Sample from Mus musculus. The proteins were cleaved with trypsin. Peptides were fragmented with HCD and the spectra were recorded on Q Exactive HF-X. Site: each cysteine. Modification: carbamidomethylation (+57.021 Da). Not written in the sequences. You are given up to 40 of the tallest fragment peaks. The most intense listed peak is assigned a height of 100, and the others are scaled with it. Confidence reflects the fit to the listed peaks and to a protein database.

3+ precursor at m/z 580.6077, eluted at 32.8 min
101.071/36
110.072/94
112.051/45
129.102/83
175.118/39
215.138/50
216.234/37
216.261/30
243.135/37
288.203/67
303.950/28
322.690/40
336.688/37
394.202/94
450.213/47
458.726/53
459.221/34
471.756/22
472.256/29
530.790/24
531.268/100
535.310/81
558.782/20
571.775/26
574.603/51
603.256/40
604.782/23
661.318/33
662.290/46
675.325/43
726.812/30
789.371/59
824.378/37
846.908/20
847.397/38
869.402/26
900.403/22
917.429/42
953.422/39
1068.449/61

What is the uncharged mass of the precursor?
First m/z − 1.00728, then × 3: 1738.801 Da.

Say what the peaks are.
- b6++, 394.202
- immonium H, 110.072
- b4, 535.310
- y2, 288.203
- y8, 1068.449
- b7++, 458.726
- precursor-H2O+++, 574.603
- internal EI-CO, 215.138
- b7-NH3++, 450.213
- b10++, 662.290
- y9++, 603.256
- y1, 175.118
- y7, 953.422
- internal EI, 243.135
- b5++, 336.688
- y6, 824.378
- immonium Q, 101.071
- y5, 661.318
- b11++, 726.812
- b9++, 604.782

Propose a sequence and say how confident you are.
{"LRQHHDEYEDEIR": "99%"}